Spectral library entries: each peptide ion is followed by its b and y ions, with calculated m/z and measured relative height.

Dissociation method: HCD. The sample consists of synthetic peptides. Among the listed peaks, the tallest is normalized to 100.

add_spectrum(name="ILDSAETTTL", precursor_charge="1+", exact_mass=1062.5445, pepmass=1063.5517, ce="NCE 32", mz_values=[227.175, 233.150, 334.197, 342.202, 429.234, 500.271, 629.314, 730.362], intensity_values=[80, 46, 11, 100, 44, 64, 66, 28], ion=["b(2)", "y(2)", "y(3)", "b(3)", "b(4)", "b(5)", "b(6)", "b(7)"])

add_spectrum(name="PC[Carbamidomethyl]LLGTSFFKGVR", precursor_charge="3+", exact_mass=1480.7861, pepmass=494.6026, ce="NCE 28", mz_values=[175.119, 230.156, 258.091, 303.690, 331.209, 371.175, 377.224, 420.740, 459.304, 471.264, 484.259, 499.775, 541.280, 556.317, 606.372, 612.859, 642.328, 692.874, 729.360, 753.441, 840.473, 876.428, 941.520, 998.542, 1111.626], intensity_values=[11, 3, 56, 13, 30, 25, 10, 10, 28, 11, 6, 58, 3, 77, 34, 100, 3, 86, 6, 14, 13, 3, 4, 20, 8], ion=["y(1)", "y(4)²⁺", "b(2)", "y(5)²⁺", "y(3)", "b(3)", "y(6)²⁺", "y(7)²⁺", "y(4)", "y(8)²⁺", "b(4)", "y(9)²⁺", "b(5)", "y(10)²⁺", "y(5)", "y(11)²⁺", "b(6)", "y(12)²⁺", "b(7)", "y(6)", "y(7)", "b(8)", "y(8)", "y(9)", "y(10)"])

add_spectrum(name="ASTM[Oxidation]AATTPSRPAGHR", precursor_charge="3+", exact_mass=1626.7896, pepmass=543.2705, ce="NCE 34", mz_values=[159.076, 175.119, 439.241, 489.765, 537.289, 540.289, 575.807, 611.326, 684.844, 735.368], intensity_values=[5, 12, 16, 8, 6, 36, 59, 100, 24, 8], ion=["b(2)", "y(1)", "y(8)²⁺", "y(9)²⁺", "y(5)", "y(10)²⁺", "y(11)²⁺", "y(12)²⁺", "y(13)²⁺", "y(14)²⁺"])

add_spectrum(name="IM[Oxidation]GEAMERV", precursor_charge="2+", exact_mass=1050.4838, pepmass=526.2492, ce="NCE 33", mz_values=[118.086, 261.127, 274.187, 318.148, 403.230, 447.191, 469.707, 534.270, 605.308, 734.350, 791.372, 938.407], intensity_values=[3, 11, 5, 3, 6, 1, 6, 10, 27, 7, 100, 17], ion=["y(1)", "b(2)", "y(2)", "b(3)", "y(3)", "b(4)", "y(8)²⁺", "y(4)", "y(5)", "y(6)", "y(7)", "y(8)"])

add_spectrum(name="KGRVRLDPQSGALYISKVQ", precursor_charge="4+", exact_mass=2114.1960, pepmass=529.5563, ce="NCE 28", mz_values=[147.076, 246.145, 287.682, 369.213, 374.240, 398.895, 413.256, 422.574, 425.755, 460.269, 461.272, 461.274, 514.623, 525.812, 574.356, 597.839, 633.357, 657.050, 689.899, 737.419, 771.431, 825.505], intensity_values=[14, 4, 8, 9, 5, 5, 6, 6, 1, 3, 46, 46, 2, 2, 34, 14, 80, 1, 100, 21, 43, 4], ion=["y(1)", "y(2)", "y(5)²⁺", "y(6)²⁺", "y(3)", "b(11)³⁺", "b(7)²⁺", "b(12)³⁺", "y(7)²⁺", "b(13)³⁺", "y(4)", "y(8)²⁺", "b(14)³⁺", "b(9)²⁺", "y(5)", "b(11)²⁺", "b(12)²⁺", "b(18)³⁺", "b(13)²⁺", "y(6)", "b(14)²⁺", "b(7)"])

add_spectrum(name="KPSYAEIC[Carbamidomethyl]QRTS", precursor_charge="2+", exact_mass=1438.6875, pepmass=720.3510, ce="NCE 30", mz_values=[106.050, 207.098, 226.155, 313.187, 476.250, 491.257, 547.287, 617.306, 651.288, 656.304, 667.830, 676.330, 764.372, 789.414, 893.415, 964.452, 1127.515, 1214.547, 1311.600], intensity_values=[13, 8, 69, 13, 13, 8, 12, 25, 43, 100, 42, 19, 39, 18, 47, 65, 41, 75, 96], ion=["y(1)", "y(2)", "b(2)", "b(3)", "b(4)", "y(4)", "b(5)", "b(10)²⁺", "y(5)", "y(11)²⁺", "b(11)²⁺", "b(6)", "y(6)", "b(7)", "y(7)", "y(8)", "y(9)", "y(10)", "y(11)"])

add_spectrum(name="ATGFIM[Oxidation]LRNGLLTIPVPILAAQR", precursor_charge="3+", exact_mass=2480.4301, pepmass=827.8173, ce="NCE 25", mz_values=[173.092, 175.119, 374.215, 377.182, 384.740, 434.274, 445.252, 482.801, 490.266, 539.279, 539.343, 558.336, 595.821, 646.408, 652.363, 702.887, 731.461, 759.429, 768.473, 807.955, 857.490, 867.541, 964.594, 996.593, 1053.135, 1077.551, 1077.678, 1155.180, 1178.726, 1190.635, 1291.810, 1303.719, 1404.767, 1517.851, 1713.972], intensity_values=[1, 1, 1, 1, 10, 1, 1, 10, 1, 1, 3, 1, 7, 1, 6, 18, 2, 4, 23, 1, 2, 2, 100, 1, 1, 1, 2, 1, 4, 3, 1, 2, 3, 8, 1], ion=["b(2)", "y(1)", "y(3)", "b(4)", "y(7)²⁺", "y(8)²⁺", "y(4)", "y(9)²⁺", "b(5)", "b(10)²⁺", "y(10)²⁺", "y(5)", "b(11)²⁺", "y(12)²⁺", "b(12)²⁺", "b(13)²⁺", "y(14)²⁺", "b(14)²⁺", "y(7)", "b(15)²⁺", "b(16)²⁺", "y(8)", "y(9)", "y(18)²⁺", "y(19)²⁺", "b(10)", "y(10)", "y(21)²⁺", "y(11)", "b(11)", "y(12)", "b(12)", "b(13)", "b(14)", "b(16)"])

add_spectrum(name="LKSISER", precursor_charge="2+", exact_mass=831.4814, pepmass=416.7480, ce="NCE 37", mz_values=[175.119, 242.186, 360.206, 391.194, 504.278, 591.310, 719.405], intensity_values=[91, 8, 6, 10, 14, 100, 12], ion=["y(1)", "b(2)", "y(6)²⁺", "y(3)", "y(4)", "y(5)", "y(6)"])

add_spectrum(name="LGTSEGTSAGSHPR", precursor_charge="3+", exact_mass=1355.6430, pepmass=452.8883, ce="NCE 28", mz_values=[171.113, 175.119, 205.119, 248.635, 272.172, 277.146, 312.664, 356.180, 406.704, 435.215, 496.263, 499.736, 543.247, 543.252, 545.257, 553.284, 593.776, 622.287, 624.321, 711.353, 812.401, 869.422, 998.465, 1085.486, 1085.497], intensity_values=[30, 3, 2, 1, 38, 8, 9, 16, 10, 53, 11, 42, 73, 73, 2, 52, 54, 100, 21, 31, 7, 23, 5, 2, 2], ion=["b(2)", "y(1)", "y(3)²⁺", "y(4)²⁺", "y(2)", "y(5)²⁺", "y(6)²⁺", "y(7)²⁺", "y(8)²⁺", "y(9)²⁺", "y(4)", "y(10)²⁺", "b(12)²⁺", "y(11)²⁺", "b(6)", "y(5)", "y(12)²⁺", "y(13)²⁺", "y(6)", "y(7)", "y(8)", "y(9)", "y(10)", "b(12)", "y(11)"])

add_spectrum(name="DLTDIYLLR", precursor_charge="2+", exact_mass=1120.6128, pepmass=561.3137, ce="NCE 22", mz_values=[175.119, 229.118, 288.203, 330.166, 339.221, 396.734, 401.287, 445.193, 447.258, 503.800, 558.277, 564.350, 677.434, 721.340, 792.461, 834.424, 893.509, 947.508], intensity_values=[10, 74, 12, 29, 1, 1, 17, 26, 28, 2, 16, 74, 27, 4, 50, 3, 100, 1], ion=["y(1)", "b(2)", "y(2)", "b(3)", "y(5)²⁺", "y(6)²⁺", "y(3)", "b(4)", "y(7)²⁺", "y(8)²⁺", "b(5)", "y(4)", "y(5)", "b(6)", "y(6)", "b(7)", "y(7)", "b(8)"])

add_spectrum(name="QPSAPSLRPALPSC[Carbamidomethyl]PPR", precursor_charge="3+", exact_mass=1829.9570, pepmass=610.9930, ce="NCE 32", mz_values=[175.119, 226.119, 357.174, 369.224, 529.255, 575.811, 616.287, 632.353, 675.869, 713.340, 724.396, 759.914, 780.404, 803.430, 826.424, 851.956, 897.461, 994.514], intensity_values=[5, 1, 9, 4, 4, 3, 6, 3, 9, 20, 100, 6, 3, 40, 1, 3, 1, 6], ion=["y(1)", "b(2)", "y(6)²⁺", "y(3)", "y(4)", "y(10)²⁺", "y(5)", "y(11)²⁺", "y(12)²⁺", "y(6)", "y(13)²⁺", "y(14)²⁺", "b(15)²⁺", "y(15)²⁺", "y(7)", "y(16)²⁺", "y(8)", "y(9)"])